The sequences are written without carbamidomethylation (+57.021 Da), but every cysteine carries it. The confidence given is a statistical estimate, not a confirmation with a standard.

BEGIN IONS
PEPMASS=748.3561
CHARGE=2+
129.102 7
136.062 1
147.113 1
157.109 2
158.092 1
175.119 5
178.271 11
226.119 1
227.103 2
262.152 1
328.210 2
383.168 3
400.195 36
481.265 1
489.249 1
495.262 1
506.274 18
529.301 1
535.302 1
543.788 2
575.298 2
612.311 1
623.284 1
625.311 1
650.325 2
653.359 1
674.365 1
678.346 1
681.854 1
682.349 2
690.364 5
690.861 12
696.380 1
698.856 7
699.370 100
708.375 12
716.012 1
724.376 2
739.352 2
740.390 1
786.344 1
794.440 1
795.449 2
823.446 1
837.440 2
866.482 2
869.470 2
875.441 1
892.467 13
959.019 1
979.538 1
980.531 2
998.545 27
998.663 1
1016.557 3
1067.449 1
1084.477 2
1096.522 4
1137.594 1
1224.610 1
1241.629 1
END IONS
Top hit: RQDPQVVS[Phospho]PFSR
Estimated confidence: 0.99
Modifications: phosphorylation on S8
Calculated monoisotopic mass: 1494.6980 Da
Bonds covered: 7 of 11
Ion assignments: 175.119 -> y1, 262.152 -> y2, 506.274 -> y4, 1096.522 -> y9, 400.195 -> b3, 625.311 -> b5, 724.376 -> b6, 823.446 -> b7, 157.109 -> y1-H2O, 158.092 -> y1-NH3, 489.249 -> y4-NH3, 575.298 -> y5-H3PO4, 674.365 -> y6-H3PO4, 998.545 -> y9-H3PO4, 1241.629 -> y11-H3PO4, 383.168 -> b3-NH3, 892.467 -> b8-H3PO4, 495.262 -> b9-H3PO4++, 612.311 -> b11-H3PO4++, 696.380 -> a6, 795.449 -> a7, 699.370 -> p-H3PO4++, 739.352 -> p-H2O++, 226.119 -> int(PQ)

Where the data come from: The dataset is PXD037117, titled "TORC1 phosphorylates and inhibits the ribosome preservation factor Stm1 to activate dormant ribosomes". The study's record names Saccharomyces cerevisiae and Homo sapiens. The sample: extract: phosphopeptides (Fe(III)-IMAC enrichment). What were the spectra measured on? Orbitrap Fusion Lumos.